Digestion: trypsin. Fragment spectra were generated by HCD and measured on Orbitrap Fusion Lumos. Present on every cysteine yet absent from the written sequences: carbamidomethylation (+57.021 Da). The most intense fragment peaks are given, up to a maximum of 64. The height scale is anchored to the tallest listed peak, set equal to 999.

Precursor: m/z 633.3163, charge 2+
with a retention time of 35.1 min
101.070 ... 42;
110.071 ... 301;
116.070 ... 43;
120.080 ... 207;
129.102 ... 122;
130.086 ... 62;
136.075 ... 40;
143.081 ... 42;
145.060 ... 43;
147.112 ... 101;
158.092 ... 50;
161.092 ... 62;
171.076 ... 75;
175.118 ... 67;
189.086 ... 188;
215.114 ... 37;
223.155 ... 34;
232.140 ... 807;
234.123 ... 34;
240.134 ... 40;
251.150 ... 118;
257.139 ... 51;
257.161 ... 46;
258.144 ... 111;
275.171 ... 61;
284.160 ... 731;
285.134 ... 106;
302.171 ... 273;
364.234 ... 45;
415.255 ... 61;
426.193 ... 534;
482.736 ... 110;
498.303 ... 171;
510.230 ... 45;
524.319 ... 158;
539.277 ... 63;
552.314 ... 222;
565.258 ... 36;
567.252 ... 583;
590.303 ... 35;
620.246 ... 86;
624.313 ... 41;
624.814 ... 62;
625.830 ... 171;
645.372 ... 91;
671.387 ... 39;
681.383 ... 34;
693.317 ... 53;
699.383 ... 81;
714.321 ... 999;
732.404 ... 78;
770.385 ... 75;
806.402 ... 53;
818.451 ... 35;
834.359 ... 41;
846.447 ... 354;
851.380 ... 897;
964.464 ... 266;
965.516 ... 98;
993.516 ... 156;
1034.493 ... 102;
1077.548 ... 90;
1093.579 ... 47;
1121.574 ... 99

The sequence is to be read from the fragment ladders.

The precursor ion (m/z 633.3163, charge 2+) has a neutral mass of 1264.618 Da.

y series, reading in from the C-terminus, initial value water plus a proton (19.018):
y1 175.118: +156.100 = R
y2 232.140: +57.022 = G
y4 510.230: +278.090 = a gap (could be D + Y, or F + M, or M + M(+15.99), in either order)
y5 567.252: +57.022 = G
y6 714.321: +147.069 = F
y7 851.380: +137.059 = H
y8 964.464: +113.084 = L/I
y9 1077.548: +113.084 = L/I
MH+ minus the last y ion: 188.08 = a gap (could be G + M, or S + T, in either order)

b series, N-terminal end first, starting from the mass of a proton (1.007):
b2 189.086: +188.079 = a gap (could be G + M, or S + T, in either order)
b3 302.171: +113.085 = L/I
b4 415.255: +113.084 = L/I
b5 552.314: +137.059 = H
b6 699.383: +147.069 = F
b ion 1034.493: +335.110 = residues not identified by this step
From the last b ion to the whole peptide (MH+ - H2O): 213.12 = a gap (could be G + R, or N + V, in either order)

Partial sequence: [gap 188.079]LLHFG[gap 278.090]GR. Each L may be isoleucine.

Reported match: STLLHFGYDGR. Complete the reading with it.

ST weighs 188.080, for the gap of 188.079.
YD weighs 278.090, for the gap of 278.090.
Its calculated mass is 1264.620 Da, and the precursor gives 1264.618.

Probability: 99%
Fragment ions:
175.118	y1
232.140	y2
510.230	y4
567.252	y5
714.321	y6
851.380	y7
426.193	y7(2+)
964.464	y8
482.736	y8(2+)
1077.548	y9
539.277	y9(2+)
189.086	b2
302.171	b3
415.255	b4
552.314	b5
699.383	b6
1034.493	b9
158.092	y1-NH3
215.114	y2-NH3
834.359	y7-NH3
171.076	b2-H2O
284.160	b3-H2O
161.092	a2
524.319	a5
671.387	a6
624.313	prec-H2O(2+)
223.155	LH-CO internal
251.150	LH internal
257.139	HF-CO internal
285.134	HF internal
364.234	LLH internal
110.071	imm. H
120.080	imm. F
136.075	imm. Y
624.814	prec-H2O(2+) M+1